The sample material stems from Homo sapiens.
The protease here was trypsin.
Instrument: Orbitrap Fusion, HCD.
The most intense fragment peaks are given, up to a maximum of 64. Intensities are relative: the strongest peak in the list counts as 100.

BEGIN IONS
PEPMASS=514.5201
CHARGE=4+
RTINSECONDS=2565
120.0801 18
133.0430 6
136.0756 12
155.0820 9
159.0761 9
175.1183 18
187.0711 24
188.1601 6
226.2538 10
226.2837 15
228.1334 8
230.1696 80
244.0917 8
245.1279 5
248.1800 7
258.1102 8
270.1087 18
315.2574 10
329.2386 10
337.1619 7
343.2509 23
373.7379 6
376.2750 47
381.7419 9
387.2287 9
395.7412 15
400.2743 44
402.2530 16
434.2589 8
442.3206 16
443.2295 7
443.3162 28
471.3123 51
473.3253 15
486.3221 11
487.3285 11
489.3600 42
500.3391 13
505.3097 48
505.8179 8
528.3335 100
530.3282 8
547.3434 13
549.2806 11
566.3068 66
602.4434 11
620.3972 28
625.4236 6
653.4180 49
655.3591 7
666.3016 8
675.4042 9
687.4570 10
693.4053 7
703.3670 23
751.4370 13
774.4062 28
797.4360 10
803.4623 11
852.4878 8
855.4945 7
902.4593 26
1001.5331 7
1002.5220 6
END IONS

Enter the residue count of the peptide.
Peptide length = 18 residues.

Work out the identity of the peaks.
* 120.0801 = immonium F
* 175.1183 = y1
* 230.1696 = whole tag
* 244.0917 = int GDA
* 258.1102 = int AGE
* 270.1087 = int PGD
* 315.2574 = a1
* 337.1619 = int QAH
* 343.2509 = b1
* 400.2743 = b2
* 443.3162 = a3
* 471.3123 = b3
* 500.3391 = a4
* 528.3335 = b4
* 549.2806 = y4-17
* 566.3068 = y4
* 703.3670 = y5
* 774.4062 = y6
* 797.4360 = b7
* 902.4593 = y7
* 1001.5331 = y8

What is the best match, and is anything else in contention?
[TMT6plex]-LGAGPGDAGEVQAHPFFR
Reliability: firm

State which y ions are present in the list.
y1, y4, y5, y6, y7 and y8.

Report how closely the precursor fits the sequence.
Referenced to the computed m/z of 514.5207, the error is -1.2 ppm.

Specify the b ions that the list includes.
b1, b2, b3, b4 and b7.

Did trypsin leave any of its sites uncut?
No site was missed.